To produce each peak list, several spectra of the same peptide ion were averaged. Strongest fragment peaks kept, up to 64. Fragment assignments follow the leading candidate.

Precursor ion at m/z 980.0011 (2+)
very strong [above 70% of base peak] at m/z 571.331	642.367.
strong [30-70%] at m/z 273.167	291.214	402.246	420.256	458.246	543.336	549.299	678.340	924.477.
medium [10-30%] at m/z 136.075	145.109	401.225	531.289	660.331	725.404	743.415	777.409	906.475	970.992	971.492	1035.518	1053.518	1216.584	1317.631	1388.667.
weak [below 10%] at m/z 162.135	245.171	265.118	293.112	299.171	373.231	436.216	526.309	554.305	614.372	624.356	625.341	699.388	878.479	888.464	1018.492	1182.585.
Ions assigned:
- 291.214: y1 +K(itraq4)
- 420.256: y2 +E
- 549.299: y3 +E
- 678.340: y4 +E
- 777.409: y5 +V
- 924.477: y6 +F
- 1053.518: y7 +E
- 1216.584: y8 +Y
- 1317.631: y9 +T
- 1388.667: y10 +A
- 273.167: b1 +(itraq4)-Q
- 401.225: b2 +Q
- 458.246: b3 +G
- 571.331: b4 +L
- 642.367: b5 +A
- 743.415: b6 +T
- 906.475: b7 +Y
- 1035.518: b8 +E
- 1182.585: b9 +F
- 402.246: y2-H2O
- 531.289: y3-H2O
- 660.331: y4-H2O
- 554.305: b4-NH3
- 624.356: b5-H2O
- 625.341: b5-NH3
- 725.404: b6-H2O
- 888.464: b7-H2O
- 1018.492: b8-NH3
- 245.171: a1
- 373.231: a2
- 543.336: a4
- 614.372: a5
- 878.479: a7
- 970.992: precursor-H2O²⁺
- 971.492: precursor-NH3²⁺
- 265.118: int. TY
- 293.112: int. YE
- 299.171: int. QGL
- 136.075: immonium Y
- 145.109: intact tag
Peptide: (itraq4)-QQGLATYEFVEEEK(itraq4)
ID confidence: 0.99
Alternatives: none in contention
Formula: C82[13C]6H135N19[15N]2O29
Monoisotopic mass: 1957.9877 Da

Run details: The sample was taken from Plasmodium falciparum. MS2 fragmentation method: HCD.